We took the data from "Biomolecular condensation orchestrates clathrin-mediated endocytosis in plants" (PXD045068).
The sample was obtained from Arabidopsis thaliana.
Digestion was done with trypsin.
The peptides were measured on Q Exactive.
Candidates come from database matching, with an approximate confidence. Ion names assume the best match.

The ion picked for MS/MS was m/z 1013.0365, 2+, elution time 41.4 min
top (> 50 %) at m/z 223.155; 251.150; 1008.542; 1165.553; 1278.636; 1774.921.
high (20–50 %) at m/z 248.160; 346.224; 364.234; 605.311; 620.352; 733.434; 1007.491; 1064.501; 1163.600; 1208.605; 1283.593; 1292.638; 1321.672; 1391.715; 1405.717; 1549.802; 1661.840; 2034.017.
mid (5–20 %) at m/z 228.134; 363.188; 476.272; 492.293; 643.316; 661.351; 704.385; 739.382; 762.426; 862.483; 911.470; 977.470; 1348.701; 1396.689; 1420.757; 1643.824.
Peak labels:
m/z 248.160: y2+ +TK
m/z 363.188: y3+ +D
m/z 476.272: y4+ +L
m/z 605.311: y5+ +E
m/z 704.385: y6+ +V
m/z 1163.600: y10+
m/z 1292.638: y11+ +E
m/z 1405.717: y12+ +L
m/z 1661.840: y14+ +QQ
m/z 1774.921: y15+ +L
m/z 251.150: b2+ +HI
m/z 364.234: b3+ +L
m/z 492.293: b4+ +Q
m/z 620.352: b5+ +Q
m/z 733.434: b6+ +L
m/z 862.483: b7+ +E
m/z 1208.605: b10+ +TMN
m/z 661.351: b11++ +I
m/z 1420.757: b12+ +V
m/z 1549.802: b13+ +E
m/z 1643.824: y14-H2O+
m/z 346.224: b3-H2O+
m/z 223.155: a2+
m/z 228.134: int(NI)
Assignment: HILQQLETMNIVELDTK
Probability correct: 0.99
Mass error: -1.4 ppm
Backbone bonds with an ion: 12 of 16